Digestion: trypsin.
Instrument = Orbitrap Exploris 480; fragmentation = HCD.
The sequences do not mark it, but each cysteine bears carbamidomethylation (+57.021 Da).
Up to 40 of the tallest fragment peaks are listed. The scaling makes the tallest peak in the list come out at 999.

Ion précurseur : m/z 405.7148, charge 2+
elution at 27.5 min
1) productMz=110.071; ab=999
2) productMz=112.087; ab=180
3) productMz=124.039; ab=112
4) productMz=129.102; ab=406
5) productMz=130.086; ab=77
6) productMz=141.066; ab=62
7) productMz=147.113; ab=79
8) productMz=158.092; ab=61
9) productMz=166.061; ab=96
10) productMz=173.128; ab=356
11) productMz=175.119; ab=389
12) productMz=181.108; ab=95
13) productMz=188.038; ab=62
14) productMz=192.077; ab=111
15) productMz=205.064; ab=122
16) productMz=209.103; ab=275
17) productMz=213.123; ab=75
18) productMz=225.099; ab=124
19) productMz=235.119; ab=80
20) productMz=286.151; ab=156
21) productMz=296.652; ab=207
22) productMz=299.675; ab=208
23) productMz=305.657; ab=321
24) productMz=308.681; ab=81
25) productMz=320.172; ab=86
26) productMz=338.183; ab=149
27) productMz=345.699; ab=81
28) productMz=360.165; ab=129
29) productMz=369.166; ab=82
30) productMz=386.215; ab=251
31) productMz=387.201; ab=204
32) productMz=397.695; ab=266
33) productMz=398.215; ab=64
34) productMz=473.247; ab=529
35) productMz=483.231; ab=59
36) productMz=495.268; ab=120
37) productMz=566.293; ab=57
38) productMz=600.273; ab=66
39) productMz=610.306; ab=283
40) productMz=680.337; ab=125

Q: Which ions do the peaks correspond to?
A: imm(H) (110.07), y4 (473.25), y1 (175.12), a2 (173.13), y5^2+ (305.66), y5 (610.31), y3 (386.22), y5-H2O^2+ (296.65), imm(R-NH3) (112.09), b3 (338.18), int HS (225.10), b3-H2O (320.17), y1-NH3 (158.09)

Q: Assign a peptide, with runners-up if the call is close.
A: SLHSPNR, probability 90%

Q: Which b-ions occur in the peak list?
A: b3.